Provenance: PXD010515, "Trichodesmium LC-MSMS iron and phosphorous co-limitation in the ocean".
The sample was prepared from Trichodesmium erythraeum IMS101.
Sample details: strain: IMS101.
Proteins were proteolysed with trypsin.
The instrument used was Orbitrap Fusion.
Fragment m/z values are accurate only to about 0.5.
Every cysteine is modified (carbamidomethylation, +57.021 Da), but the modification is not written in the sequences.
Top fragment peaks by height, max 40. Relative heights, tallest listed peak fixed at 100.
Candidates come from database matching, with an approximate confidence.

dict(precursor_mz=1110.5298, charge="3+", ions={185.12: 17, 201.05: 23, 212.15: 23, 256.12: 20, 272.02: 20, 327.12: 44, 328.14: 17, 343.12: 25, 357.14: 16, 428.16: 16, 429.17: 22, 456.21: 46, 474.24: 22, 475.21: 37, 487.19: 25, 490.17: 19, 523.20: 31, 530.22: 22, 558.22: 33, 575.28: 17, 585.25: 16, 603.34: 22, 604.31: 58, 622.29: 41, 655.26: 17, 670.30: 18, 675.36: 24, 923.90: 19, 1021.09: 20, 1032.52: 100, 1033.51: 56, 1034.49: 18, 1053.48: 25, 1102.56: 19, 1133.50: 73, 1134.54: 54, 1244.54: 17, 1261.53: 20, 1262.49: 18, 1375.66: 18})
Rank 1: ALAEAFPNDPVVGEEDATELQTPEMAENLTK
Match probability: 90%
Modifications: none
Molecular formula: C143H225N35O54S
Theoretical neutral mass: 3328.5657 Da
Share of listed intensity explained: 58%
Bonds covered: 11 of 30
Taxon: Trichodesmium erythraeum
Precursor neutral mass: 3328.568 Da
What each peak is: 475.21 (y4) | 604.31 (y5) | 675.36 (y6) | 1032.52 (y9) | 1133.50 (y10) | 1261.53 (y11) | 1053.48 (y19++) | 185.12 (b2) | 256.12 (b3) | 456.21 (b5) | 603.34 (b6) | 343.12 (y3-H2O) | 1244.54 (y11-NH3) | 585.25 (b6-H2O) | 357.14 (a4) | 575.28 (a6) | 1033.51 (y9 M+1) | 1134.54 (y10 M+1) | 1262.49 (y11 M+1)